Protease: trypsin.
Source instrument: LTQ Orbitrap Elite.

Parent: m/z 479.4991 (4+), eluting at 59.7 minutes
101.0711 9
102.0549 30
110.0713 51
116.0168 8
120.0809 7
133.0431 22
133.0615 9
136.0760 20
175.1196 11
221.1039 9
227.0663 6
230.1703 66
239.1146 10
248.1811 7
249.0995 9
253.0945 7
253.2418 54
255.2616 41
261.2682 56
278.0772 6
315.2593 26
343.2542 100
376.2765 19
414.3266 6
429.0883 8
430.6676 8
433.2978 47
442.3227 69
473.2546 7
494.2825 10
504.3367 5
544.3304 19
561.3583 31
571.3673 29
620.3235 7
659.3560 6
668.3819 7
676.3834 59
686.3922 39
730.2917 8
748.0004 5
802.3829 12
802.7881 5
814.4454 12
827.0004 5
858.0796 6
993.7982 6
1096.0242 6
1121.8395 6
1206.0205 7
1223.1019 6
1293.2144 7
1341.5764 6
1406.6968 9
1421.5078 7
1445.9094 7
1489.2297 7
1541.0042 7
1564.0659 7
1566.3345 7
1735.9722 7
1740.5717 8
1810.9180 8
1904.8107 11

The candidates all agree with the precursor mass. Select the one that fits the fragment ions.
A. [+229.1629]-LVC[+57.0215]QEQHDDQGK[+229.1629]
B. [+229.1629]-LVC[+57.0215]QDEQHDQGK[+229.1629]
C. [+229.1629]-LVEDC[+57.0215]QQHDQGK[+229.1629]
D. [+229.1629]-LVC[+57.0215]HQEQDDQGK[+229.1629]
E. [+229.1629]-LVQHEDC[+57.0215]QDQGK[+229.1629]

C, namely [+229.1629]-LVEDC[+57.0215]QQHDQGK[+229.1629].

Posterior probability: 99%
Interpreted peaks:
343.2542 → b1
442.3227 → b2
230.1703 → cleaved tag
676.3834 → y4
110.0713 → imm(H)
433.2978 → y2
686.3922 → b4
561.3583 → y3
102.0549 → imm(E)
571.3673 → b3
315.2593 → a1
133.0431 → imm(C(cam))
544.3304 → y3-17
376.2765 → y1
101.0711 → imm(Q)
253.0945 → internal-HD
668.3819 → b4-18
414.3266 → a2
659.3560 → y4-17